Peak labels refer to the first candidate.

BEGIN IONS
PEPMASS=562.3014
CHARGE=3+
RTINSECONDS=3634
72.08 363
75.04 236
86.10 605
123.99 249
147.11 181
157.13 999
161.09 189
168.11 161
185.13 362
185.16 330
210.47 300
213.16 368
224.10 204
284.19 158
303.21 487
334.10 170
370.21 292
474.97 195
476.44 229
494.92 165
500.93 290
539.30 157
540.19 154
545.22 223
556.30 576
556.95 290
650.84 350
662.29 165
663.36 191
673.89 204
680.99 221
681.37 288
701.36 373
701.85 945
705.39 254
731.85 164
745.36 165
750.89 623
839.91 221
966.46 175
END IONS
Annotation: nothing assigned
Best hit: none found

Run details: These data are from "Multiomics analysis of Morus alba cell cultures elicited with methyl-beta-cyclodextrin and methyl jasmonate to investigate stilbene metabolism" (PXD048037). Taxonomy: Morus alba. Experimental condition: material: suspension culture cells; extract: total protein, phenol extraction, tryptic digest. The digest was prepared with trypsin. Mass spectrometer: 6550 iFunnel Q-TOF LC/MS. Fragmentation method: CID.